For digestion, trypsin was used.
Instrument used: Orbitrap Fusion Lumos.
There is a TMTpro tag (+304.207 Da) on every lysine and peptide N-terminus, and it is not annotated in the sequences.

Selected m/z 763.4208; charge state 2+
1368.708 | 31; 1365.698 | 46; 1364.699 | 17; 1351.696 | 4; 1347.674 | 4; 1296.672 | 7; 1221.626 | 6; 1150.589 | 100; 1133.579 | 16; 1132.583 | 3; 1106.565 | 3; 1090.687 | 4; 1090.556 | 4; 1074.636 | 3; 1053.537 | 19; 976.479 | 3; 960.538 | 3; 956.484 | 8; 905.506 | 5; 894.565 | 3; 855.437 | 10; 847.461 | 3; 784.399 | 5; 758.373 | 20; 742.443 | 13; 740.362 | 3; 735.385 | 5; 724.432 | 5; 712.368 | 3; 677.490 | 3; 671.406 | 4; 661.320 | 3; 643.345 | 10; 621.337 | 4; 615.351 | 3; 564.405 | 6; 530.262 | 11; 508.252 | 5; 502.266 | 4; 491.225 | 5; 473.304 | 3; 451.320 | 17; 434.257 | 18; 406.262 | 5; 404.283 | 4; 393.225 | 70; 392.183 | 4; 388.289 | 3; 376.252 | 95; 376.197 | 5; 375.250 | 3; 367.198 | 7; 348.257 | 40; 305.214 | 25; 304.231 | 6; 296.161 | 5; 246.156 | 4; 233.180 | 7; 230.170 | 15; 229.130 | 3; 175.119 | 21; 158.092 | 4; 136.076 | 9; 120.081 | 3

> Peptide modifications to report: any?
No, there is none to report.

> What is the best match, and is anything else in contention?
APPTAYIDFAR (prob. 99%)

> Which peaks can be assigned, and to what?
  1150.589 y10
  376.252 b1
  393.225 y3
  348.257 a1
  305.214 whole tag
  175.119 y1
  1053.537 y9
  742.443 b5
  530.262 internal-PPTAY
  643.345 internal-PPTAYI
  855.437 y7
  136.076 imm(Y)
  956.484 y8
  367.198 internal-PPTA
  905.506 b6
  784.399 y6
  724.432 b5-H2O
  508.252 y4
  376.197 y3-NH3
  296.161 internal-PPT
  491.225 y4-NH3
  671.406 b4
  621.337 y5
  246.156 y2
  158.092 y1-NH3
  392.183 internal-YID
  229.130 y2-NH3
  120.081 imm(F)
  1132.583 y10-H2O
  473.304 b2
  661.320 internal-PTAYID